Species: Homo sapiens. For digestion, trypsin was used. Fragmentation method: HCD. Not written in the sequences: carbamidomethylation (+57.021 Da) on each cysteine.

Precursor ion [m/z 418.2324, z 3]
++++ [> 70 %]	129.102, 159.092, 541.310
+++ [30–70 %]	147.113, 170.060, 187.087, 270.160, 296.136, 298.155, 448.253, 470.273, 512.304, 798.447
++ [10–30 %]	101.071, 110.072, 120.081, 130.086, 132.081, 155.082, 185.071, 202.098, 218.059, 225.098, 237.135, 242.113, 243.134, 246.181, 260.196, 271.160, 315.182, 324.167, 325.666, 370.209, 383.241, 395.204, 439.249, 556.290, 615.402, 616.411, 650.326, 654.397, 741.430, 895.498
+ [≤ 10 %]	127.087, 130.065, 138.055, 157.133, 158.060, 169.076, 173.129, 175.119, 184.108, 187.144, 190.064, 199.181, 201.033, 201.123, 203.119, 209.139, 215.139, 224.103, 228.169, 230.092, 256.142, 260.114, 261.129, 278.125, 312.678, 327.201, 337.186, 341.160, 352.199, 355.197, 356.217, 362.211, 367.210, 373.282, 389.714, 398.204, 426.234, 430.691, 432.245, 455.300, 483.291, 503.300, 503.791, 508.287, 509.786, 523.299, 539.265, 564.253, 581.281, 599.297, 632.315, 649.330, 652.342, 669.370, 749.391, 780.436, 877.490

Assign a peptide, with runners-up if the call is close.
{"(+43.01)-WKPGSLASHVK": 0.99}

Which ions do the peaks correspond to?
imm H	110.072
int(PG-CO)	127.087
y1-H2O	129.102
y1-NH3	130.086
y1	147.113
int(PG)	155.082
imm W	159.092
int(SL-CO)	173.129
int(SL)	201.123
a1	202.098
int(HV-CO)	209.139
int(PGS-H2O)	224.103
int(SH)	225.098
y2-H2O	228.169
b1	230.092
int(HV)	237.135
int(PGS)	242.113
y2	246.181
y5++	271.160
int(ASH-H2O)	278.125
int(ASH)	296.136
int(SHV)	324.167
b2-NH3	341.160
int(PGSL)	355.197
y7-H2O++	362.211
int(KPGS)	370.209
y3	383.241
int(ASHV)	395.204
int(PGSLA)	426.234
y9-H2O++	439.249
y9++	448.253
y4	470.273
y10-H2O++	503.300
y10-NH3++	503.791
y10++	512.304
y5-H2O	523.299
y5	541.310
b5-H2O	581.281
b5	599.297
y6	654.397
y7	741.430
y8-H2O	780.436
y8	798.447
y9-H2O	877.490
y9	895.498